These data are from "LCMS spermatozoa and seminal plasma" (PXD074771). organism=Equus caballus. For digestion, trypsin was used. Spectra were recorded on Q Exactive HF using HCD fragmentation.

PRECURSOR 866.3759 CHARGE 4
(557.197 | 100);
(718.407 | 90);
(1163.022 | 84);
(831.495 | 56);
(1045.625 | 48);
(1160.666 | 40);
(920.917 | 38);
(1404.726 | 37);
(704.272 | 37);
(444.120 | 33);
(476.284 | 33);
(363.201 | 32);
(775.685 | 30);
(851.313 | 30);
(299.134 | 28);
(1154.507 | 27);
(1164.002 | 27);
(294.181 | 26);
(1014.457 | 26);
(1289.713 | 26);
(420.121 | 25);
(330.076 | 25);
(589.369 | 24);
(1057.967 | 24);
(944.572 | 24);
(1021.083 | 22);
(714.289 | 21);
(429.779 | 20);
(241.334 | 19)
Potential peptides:
1. C[Pyro-carbamidomethyl]GENLFM[Oxidation]SSIPNSWSDAIQNWHDEVHDFK | very low, 35%
Neutral mass: 3461.474 Da
Peak annotations:
(557.197 | 100) [b(5)+];
(718.407 | 90) [?];
(1163.022 | 84) [y(19)++];
(831.495 | 56) [?];
(1045.625 | 48) [?];
(1160.666 | 40) [?];
(920.917 | 38) [y(15)++];
(1404.726 | 37) [?];
(704.272 | 37) [b(6)+];
(444.120 | 33) [b(4)+];
(476.284 | 33) [?];
(363.201 | 32) [?];
(775.685 | 30) [y(19)+++];
(851.313 | 30) [b(7)+];
(299.134 | 28) [int PNS];
(1154.507 | 27) [y(19)-NH3++];
(1164.002 | 27) [?];
(294.181 | 26) [y(2)+];
(1014.457 | 26) [?];
(1289.713 | 26) [?];
(420.121 | 25) [?];
(330.076 | 25) [b(3)+];
(589.369 | 24) [?];
(1057.967 | 24) [?];
(944.572 | 24) [?];
(1021.083 | 22) [?];
(714.289 | 21) [?];
(429.779 | 20) [?];
(241.334 | 19) [?]